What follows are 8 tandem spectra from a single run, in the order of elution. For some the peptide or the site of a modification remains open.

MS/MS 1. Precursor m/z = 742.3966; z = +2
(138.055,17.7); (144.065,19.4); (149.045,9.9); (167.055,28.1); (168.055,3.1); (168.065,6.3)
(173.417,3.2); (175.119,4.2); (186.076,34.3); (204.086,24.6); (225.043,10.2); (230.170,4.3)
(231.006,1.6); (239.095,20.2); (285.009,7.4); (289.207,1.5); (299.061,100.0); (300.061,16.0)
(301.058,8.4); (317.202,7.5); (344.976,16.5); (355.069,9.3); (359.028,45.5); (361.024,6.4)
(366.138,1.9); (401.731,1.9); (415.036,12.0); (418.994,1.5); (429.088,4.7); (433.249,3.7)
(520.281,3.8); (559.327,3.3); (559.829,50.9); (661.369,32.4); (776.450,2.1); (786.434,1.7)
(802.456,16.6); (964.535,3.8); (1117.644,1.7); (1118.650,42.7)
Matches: unassigned
Measured neutral mass: 1482.779 Da

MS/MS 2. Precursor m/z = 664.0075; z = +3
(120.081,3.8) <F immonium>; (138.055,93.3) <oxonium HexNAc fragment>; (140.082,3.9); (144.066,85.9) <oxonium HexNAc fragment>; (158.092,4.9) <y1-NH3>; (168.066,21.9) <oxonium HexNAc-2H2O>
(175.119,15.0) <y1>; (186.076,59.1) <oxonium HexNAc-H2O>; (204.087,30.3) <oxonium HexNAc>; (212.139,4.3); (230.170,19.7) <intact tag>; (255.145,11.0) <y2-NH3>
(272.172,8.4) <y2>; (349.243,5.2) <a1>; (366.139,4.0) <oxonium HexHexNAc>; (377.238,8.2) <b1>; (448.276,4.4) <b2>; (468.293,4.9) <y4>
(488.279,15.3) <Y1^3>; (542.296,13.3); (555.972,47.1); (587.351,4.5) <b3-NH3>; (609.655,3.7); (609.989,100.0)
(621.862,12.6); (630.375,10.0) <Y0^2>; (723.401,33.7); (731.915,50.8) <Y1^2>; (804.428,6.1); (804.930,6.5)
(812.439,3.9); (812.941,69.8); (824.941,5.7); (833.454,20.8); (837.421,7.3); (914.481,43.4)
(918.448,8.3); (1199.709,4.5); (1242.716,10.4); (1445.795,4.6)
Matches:
#1 (tmt)-FARTSPVPR + O-linked sugar of composition HexNAc2Hex2 (+730.264 Da) (site open) - 90%
Measured neutral mass: 1989.001 Da

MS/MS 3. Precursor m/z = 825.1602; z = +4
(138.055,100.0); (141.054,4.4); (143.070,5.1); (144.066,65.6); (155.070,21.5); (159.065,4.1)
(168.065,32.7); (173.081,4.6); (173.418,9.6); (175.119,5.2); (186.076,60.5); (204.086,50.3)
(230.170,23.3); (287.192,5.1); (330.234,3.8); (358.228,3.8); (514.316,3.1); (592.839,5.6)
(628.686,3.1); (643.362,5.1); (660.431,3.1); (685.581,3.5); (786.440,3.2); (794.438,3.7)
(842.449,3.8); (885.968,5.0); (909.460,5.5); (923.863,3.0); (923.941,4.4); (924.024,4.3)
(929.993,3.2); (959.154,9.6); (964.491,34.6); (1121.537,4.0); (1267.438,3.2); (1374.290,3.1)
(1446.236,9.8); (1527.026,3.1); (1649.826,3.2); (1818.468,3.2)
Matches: no reliable match
Measured neutral mass: 3296.612 Da

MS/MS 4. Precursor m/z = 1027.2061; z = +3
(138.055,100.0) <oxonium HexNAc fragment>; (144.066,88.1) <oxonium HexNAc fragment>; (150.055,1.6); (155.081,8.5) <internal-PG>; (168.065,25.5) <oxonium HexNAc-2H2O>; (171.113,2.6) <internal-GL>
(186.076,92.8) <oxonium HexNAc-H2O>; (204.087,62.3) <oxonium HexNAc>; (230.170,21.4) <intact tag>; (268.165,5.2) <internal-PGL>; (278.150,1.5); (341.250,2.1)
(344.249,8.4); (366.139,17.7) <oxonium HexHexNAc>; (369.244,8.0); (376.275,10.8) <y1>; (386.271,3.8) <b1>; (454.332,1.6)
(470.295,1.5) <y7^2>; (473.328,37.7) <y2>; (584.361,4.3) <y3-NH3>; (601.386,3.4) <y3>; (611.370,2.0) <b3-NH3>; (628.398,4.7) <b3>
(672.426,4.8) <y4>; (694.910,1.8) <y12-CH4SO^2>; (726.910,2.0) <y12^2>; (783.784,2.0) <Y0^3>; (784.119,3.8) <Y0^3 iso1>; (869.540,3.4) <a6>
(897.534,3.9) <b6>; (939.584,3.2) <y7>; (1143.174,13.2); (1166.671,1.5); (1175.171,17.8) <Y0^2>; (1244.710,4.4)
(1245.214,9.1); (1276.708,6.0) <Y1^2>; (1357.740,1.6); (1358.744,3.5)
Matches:
#1 (tmt)-RLEPTAPPTM(ox)APGLAQPK(tmt) plus O-linked sugar of composition HexNAc2Hex2 (+730.264 Da), site not determined - 90%
Measured neutral mass: 3078.596 Da

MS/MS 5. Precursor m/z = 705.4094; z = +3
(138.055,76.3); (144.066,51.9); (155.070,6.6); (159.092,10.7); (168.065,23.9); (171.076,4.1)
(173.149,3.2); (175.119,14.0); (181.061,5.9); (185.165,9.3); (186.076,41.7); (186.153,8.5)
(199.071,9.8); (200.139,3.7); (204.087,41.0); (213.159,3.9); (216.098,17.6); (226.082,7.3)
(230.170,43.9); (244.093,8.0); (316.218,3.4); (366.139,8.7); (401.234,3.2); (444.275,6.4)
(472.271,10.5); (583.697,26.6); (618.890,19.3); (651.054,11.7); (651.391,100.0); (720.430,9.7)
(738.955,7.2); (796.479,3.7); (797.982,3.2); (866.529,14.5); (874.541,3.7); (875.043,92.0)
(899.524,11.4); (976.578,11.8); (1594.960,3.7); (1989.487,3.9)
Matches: no confident match
Measured neutral mass: 2113.206 Da

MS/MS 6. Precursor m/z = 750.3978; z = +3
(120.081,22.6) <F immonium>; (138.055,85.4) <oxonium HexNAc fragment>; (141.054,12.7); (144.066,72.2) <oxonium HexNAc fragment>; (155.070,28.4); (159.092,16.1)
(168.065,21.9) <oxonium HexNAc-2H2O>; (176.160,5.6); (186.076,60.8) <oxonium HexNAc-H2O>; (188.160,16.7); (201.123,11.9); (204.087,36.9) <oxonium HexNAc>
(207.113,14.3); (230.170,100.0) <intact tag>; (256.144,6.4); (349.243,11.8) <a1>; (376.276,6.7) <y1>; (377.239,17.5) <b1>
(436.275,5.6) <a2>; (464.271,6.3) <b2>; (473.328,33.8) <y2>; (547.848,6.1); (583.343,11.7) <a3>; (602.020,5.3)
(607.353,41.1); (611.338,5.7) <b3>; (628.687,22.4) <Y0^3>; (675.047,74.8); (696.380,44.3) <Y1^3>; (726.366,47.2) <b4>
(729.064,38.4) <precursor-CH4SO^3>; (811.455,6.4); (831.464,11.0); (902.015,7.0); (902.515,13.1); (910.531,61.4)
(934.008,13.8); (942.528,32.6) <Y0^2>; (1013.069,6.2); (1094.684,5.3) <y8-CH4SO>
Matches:
#1 (tmt)-FSFDIM(ox)PTARPK(tmt) and O-linked sugar of composition HexNAc1Hex1 (+365.132 Da), position not fixed by the fragments - 90%
Measured neutral mass: 2248.172 Da

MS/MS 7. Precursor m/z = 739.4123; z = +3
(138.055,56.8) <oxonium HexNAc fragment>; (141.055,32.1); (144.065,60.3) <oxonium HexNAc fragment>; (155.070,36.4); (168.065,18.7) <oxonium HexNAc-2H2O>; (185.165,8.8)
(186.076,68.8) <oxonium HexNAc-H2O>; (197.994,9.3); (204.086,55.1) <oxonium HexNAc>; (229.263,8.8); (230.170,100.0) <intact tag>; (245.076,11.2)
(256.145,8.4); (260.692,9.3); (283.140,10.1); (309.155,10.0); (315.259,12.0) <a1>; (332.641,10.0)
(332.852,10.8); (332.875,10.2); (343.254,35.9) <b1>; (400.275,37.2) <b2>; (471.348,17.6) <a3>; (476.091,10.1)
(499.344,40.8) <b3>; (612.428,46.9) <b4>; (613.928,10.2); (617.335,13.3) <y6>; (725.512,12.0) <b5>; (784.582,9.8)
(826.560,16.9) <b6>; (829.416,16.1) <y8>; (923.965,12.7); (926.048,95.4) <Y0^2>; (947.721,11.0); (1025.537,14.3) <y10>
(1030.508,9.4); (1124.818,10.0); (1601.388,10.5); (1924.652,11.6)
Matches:
#1 (tmt)-LGVLITPVPDAQAATR + O-linked sugar of composition HexNAc1Hex1 (+365.132 Da) (site open) - 90%
Measured neutral mass: 2215.215 Da

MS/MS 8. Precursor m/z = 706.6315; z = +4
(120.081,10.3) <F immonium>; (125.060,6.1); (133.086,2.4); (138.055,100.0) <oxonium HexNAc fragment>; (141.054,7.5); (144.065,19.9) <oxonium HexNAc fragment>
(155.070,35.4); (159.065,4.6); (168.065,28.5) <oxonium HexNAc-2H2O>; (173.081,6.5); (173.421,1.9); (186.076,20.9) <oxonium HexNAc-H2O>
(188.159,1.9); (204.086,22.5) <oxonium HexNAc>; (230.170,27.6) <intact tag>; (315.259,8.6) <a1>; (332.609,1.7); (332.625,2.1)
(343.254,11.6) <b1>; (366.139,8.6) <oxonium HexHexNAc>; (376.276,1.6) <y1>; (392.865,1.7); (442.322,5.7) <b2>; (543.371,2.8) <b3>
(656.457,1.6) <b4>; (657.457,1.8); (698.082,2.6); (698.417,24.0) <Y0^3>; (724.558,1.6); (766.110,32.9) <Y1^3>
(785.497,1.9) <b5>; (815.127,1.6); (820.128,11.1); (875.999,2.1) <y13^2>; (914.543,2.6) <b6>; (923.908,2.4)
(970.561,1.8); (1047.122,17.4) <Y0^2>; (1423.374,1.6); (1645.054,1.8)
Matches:
#1 (tmt)-LVTLEEFLASTQRK(tmt) + O-linked sugar of composition HexNAc2Hex2 (+730.264 Da) (site open) - 90%
Measured neutral mass: 2822.497 Da

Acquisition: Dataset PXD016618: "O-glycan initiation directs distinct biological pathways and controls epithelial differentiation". Biological source: Homo sapiens. Reduction, alkylation, tryptic digestion, neuraminidase desialylation, TMT10plex labelling of wild type and GALNT1/2/3 knockout clones, Jacalin lectin weak affinity enrichment, high pH fractionation; nanoLC on Orbitrap Fusion with HCD/ETD fragmentation. Experimental condition: run type: fraction series; strain: HaCaT; material: keratinocyte cell line; extract: Jacalin lectin enriched desialylated O-glycopeptides; method: TMT10plex, Orbitrap Fusion, HCD/ETD; mixed conditions: wild type, GALNT1 knockout, GALNT2 knockout, GALNT3 knockout (three clones each); fraction: high pH fraction 7. Cleavage enzyme: trypsin.